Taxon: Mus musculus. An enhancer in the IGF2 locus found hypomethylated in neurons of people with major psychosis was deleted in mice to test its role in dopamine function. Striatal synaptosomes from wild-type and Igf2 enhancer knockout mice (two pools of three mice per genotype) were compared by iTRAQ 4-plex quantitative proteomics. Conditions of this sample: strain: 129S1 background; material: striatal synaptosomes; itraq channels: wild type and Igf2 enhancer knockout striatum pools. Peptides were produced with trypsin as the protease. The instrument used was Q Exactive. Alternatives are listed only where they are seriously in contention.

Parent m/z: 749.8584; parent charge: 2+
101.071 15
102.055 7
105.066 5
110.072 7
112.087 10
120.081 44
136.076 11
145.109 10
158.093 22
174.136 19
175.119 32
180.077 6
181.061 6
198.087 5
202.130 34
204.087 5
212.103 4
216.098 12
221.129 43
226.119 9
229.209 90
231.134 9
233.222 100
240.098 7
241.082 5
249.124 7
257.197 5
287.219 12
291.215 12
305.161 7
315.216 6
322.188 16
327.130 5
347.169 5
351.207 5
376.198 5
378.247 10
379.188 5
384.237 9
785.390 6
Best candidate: (itraq4)-GISQEQM(ox)NEFR
Reliability: 90%
Could also be: none in contention
Molecular formula: C59[13C]3H99N18[15N]O22S; Monoisotopic mass: 1497.7004 Da; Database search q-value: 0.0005; Order not fixed by the main ion series: S3-E9
Annotated peaks: y1 at 175.119, y2 at 322.188, b1 at 202.130, b2 at 315.216, y1-NH3 at 158.093, y2-NH3 at 305.161, b3-H2O at 384.237, a1 at 174.136, a2 at 287.219, Q immonium at 101.071, E immonium at 102.055, R-NH3 immonium at 112.087, F immonium at 120.081, tag ion at 145.109